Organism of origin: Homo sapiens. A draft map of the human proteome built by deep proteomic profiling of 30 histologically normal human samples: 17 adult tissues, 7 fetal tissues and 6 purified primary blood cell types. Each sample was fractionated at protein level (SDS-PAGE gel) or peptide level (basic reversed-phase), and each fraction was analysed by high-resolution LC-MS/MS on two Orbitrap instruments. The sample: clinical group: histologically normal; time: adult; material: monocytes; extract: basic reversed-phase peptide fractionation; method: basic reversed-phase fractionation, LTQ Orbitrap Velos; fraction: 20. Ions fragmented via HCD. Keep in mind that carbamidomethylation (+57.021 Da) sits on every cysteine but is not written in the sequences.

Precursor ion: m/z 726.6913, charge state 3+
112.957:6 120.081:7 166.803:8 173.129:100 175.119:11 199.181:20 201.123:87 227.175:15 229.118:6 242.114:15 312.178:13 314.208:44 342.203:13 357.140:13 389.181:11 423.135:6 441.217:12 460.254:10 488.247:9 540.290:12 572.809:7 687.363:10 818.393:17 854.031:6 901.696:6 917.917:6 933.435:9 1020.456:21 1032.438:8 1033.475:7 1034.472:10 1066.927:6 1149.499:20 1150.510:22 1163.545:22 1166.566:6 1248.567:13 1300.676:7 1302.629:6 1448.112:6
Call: SLLLDPGSFVESDMFVEHR
Est. probability: 99%
Could also be: none in contention
Modified residues: none
Mass error: +2.6 ppm
Protein match: Propionyl-CoA carboxylase beta chain, mitochondrial (PCCB, P05166)
Position in protein: 71-89
Taxon: Homo sapiens
Peak assignments: y1 175.119, y2 312.178, y3 441.217, y4 540.290, y5 687.363, y6 818.393, y8 1020.456, y9 1149.499, y10 1248.567, b2 201.123, b3 314.208, a2 173.129, internal LL-CO 199.181, internal LL 227.175, internal LD 229.118, internal PGS 242.114, internal LLD 342.203, internal DPGS 357.140, internal PGSF 389.181, internal PGSFV 488.247, imm. F 120.081, y9 13C 1150.510